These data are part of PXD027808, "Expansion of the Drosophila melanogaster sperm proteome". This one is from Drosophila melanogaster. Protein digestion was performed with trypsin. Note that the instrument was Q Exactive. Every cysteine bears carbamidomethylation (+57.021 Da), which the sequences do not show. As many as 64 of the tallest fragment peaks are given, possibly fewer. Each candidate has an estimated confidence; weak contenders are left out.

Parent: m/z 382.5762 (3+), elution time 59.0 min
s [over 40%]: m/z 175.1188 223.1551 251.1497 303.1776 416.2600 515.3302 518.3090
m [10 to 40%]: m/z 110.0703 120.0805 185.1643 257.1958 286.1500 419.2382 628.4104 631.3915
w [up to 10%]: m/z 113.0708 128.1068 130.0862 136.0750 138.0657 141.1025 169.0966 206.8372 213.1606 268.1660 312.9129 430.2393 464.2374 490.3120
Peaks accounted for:
175.12 y1+
303.18 y2+
416.26 y3+
515.33 y4+
628.41 y5+
251.15 b2+
419.24 b4+
518.31 b5+
631.39 b6+
286.15 y2-NH3+
223.16 a2+
490.31 a5+
141.10 internal PA-CO
169.10 internal PA
185.16 internal VI-CO
213.16 internal VI
268.17 internal PAV
110.07 immonium H
Ranked matches:
1) HLPAVIVIQR | very high
PTMs: none
Formula: C53H92N16O12
Error: -1.1 ppm
Measured neutral mass: 1144.707 Da
Stretches of unproven order: H1-L2, P3-A4